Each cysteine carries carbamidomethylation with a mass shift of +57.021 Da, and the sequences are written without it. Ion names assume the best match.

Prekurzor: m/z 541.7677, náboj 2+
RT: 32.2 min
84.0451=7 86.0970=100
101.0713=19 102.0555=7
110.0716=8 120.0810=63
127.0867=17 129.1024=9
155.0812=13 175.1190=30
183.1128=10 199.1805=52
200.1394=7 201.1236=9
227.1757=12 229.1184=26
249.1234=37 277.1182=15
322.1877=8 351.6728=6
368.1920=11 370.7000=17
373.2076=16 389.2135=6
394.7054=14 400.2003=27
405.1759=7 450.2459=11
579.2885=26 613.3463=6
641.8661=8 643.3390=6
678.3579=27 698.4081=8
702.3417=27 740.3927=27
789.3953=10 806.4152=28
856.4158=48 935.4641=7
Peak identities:
ion	m/z
y1 +R	175.12
y2 +F	322.19
y3 +Q	450.25
y4 +E	579.29
y5 +V	678.36
y6 +Q	806.42
y7 +E	935.46
b2 +FE	277.12
b3 +Q	405.18
y6-NH3	789.40
y6-H2O²⁺	394.71
a2	249.12
imm(E-H2O)	84.05
imm(Q)	101.07
imm(E)	102.06
imm(F)	120.08
Proposed peptide: FEQVEQFR
Match confidence: 0.99
Runners-up: none in contention
Modified residues: none; Formula: C49H71N13O15; Theoretical neutral mass: 1081.5193 Da; Precursor error: +1.5 ppm; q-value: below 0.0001; Protein's organism: Frankia alni; Measured neutral mass: 1081.521 Da; Order taken from the database: none

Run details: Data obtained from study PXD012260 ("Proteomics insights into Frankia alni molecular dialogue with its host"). The sample was obtained from Frankia alni ACN14a. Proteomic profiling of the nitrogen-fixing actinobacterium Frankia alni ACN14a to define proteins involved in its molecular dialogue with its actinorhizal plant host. Conditions of this sample: strain: ACN14a. The proteins had been digested by trypsin. The peptides were measured on Q Exactive.